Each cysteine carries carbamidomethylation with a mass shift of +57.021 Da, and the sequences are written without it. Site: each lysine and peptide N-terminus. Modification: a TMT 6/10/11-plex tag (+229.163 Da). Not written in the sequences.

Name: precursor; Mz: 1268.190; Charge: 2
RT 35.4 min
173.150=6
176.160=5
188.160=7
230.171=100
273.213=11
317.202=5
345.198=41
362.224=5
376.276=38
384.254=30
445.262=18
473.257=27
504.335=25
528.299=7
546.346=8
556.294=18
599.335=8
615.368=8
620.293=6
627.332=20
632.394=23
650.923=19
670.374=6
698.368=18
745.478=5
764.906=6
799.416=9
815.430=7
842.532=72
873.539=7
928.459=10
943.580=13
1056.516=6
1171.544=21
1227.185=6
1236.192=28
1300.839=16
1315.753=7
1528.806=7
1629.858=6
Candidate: DQM(ox)AATEQDKTPLQQK 0.99
Modifications: oxidation on M3; Elemental formula: C99[13C]12H186N25[15N]3O36S; Monoisotopic mass: 2534.3619 Da; Share of listed intensity explained: 79%; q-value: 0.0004; From protein: Sarcoplasmic/endoplasmic reticulum calcium ATPase 1 (Atp2a1, Q8R429); Taxon: Mus musculus; Neutral mass: 2534.365 Da; Residues the ladder does not order: A4-D9
Fragment annotation:
173.150=6 (?)
176.160=5 (?)
188.160=7 (?)
230.171=100 (cleaved tag)
273.213=11 (?)
317.202=5 (a1)
345.198=41 (b1)
362.224=5 (?)
376.276=38 (y1)
384.254=30 (?)
445.262=18 (a2)
473.257=27 (b2)
504.335=25 (y2)
528.299=7 (?)
546.346=8 (?)
556.294=18 (b3-CH4SO)
599.335=8 (?)
615.368=8 (y3-NH3)
620.293=6 (b3)
627.332=20 (b4-CH4SO)
632.394=23 (y3)
650.923=19 (?)
670.374=6 (?)
698.368=18 (b5-CH4SO)
745.478=5 (y4)
764.906=6 (?)
799.416=9 (b6-CH4SO)
815.430=7 (?)
842.532=72 (y5)
873.539=7 (?)
928.459=10 (b7-CH4SO)
943.580=13 (y6)
1056.516=6 (b8-CH4SO)
1171.544=21 (b9-CH4SO)
1227.185=6 (?)
1236.192=28 (precursor-CH4SO²⁺)
1300.839=16 (y7)
1315.753=7 (?)
1528.806=7 (b10-CH4SO)
1629.858=6 (b11-CH4SO)

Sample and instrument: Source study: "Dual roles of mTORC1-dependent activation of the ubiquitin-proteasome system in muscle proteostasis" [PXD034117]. The specimen is from Mus musculus. Experimental condition: material: skeletal muscle. Protein cleavage by trypsin. Data were collected on Q Exactive HF.